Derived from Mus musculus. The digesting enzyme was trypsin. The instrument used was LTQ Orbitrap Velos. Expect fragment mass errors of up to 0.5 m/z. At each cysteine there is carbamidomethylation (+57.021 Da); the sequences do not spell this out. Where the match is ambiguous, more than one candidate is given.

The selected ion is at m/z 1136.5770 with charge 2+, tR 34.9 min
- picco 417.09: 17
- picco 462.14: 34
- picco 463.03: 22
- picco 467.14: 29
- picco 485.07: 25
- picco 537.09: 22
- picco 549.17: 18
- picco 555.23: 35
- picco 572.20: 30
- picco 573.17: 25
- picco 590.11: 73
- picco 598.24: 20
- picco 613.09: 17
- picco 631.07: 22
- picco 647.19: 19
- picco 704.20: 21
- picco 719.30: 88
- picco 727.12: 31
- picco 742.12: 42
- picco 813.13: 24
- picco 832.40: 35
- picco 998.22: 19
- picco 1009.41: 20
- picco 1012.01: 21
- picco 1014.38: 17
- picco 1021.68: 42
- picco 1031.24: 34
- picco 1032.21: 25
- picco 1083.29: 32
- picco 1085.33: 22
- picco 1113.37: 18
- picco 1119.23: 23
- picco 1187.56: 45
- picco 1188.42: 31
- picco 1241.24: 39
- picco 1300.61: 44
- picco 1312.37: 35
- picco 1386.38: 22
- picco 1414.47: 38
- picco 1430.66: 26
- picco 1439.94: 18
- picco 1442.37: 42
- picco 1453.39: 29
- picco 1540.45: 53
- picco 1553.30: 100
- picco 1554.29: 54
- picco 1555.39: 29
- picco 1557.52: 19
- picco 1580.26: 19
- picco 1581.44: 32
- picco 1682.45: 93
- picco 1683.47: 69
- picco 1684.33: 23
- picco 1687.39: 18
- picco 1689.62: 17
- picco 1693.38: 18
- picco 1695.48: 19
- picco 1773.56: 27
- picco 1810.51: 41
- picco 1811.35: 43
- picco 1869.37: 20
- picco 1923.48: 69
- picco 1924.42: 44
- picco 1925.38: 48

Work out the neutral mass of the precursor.
Mass (neutral) 2271.139 Da, computed as (m/z − 1.00728) × 2.

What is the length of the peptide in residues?
The peptide is 19 residues long.

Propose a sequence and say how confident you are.
MVPEEEQELRAQLEQLTTK
Match confidence: confident

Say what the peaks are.
462.14: y4, 590.11: y5, 719.30: y6, 832.40: y7, 1014.38: y9-NH3, 1021.68: y17++, 1031.24: y9, 1032.21: y9 13C, 1085.33: b9, 1187.56: y10, 1188.42: y10 13C, 1241.24: b10, 1300.61: y11, 1312.37: b11, 1553.30: b13, 1554.29: b13 13C, 1557.52: y13, 1682.45: b14, 1683.47: b14 13C, 1810.51: b15, 1811.35: b15 13C, 1923.48: b16, 1924.42: b16 13C

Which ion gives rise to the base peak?
The m/z 1553.30 peak is b13, meaning the first 13 residues (MVPEEEQELRAQL), charge 1+.

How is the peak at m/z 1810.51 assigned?
What appears at m/z 1810.51 is b15, namely the first 15 residues (MVPEEEQELRAQLEQ), charge 1+.

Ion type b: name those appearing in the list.
b9, b10, b11, b13, b14, b15 and b16.

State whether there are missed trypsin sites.
Cleavage was missed after R10, for a total of 1.